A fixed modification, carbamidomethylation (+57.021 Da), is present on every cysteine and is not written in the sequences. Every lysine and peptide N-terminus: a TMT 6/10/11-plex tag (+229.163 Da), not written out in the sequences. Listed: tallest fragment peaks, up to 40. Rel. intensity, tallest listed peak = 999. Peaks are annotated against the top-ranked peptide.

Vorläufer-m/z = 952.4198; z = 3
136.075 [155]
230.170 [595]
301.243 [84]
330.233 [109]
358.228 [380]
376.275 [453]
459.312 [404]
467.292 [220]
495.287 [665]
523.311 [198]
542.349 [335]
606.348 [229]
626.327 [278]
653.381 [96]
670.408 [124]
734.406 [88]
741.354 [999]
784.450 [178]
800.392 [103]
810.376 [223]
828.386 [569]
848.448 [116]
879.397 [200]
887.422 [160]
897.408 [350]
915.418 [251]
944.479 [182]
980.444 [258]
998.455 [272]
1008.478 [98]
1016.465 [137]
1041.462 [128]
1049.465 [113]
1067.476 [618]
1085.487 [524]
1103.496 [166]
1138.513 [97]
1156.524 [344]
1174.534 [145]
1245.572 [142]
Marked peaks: 136.075 immonium Y | 230.170 whole tag | 330.233 a1 | 358.228 b1 | 376.275 y1 | 459.312 y2-CH4SO | 467.292 a2 | 495.287 b2 | 523.311 y2 | 606.348 y3-CH4SO | 626.327 b3 | 734.406 y4-CH4SO | 741.354 b4 | 800.392 a5 | 810.376 b5-H2O | 828.386 b5 | 848.448 y5-CH4SO | 887.422 a6 | 897.408 b6-H2O | 915.418 b6 | 998.455 b7-H2O | 1008.478 y6-CH4SO | 1016.465 b7 | 1085.487 b8-H2O | 1103.496 b8 | 1156.524 b9-H2O | 1174.534 b9 | 1245.572 b10
Peptide call: QHMDSSTSAASSSNYCNQM[Oxidation]M[Oxidation]K
Estimated confidence: secure, 99%
Not ruled out: none close
Formula: C107[13C]8H185N31[15N]2O43S4
Explained intensity: 78%
Bonds covered: 12 of 20
Residues whose order the peaks leave open: S11-M19

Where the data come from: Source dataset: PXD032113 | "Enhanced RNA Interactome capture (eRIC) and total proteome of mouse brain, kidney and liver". The sample was sourced from Mus musculus. The protease here was trypsin. Measurements were performed with Orbitrap Fusion Lumos as the instrument.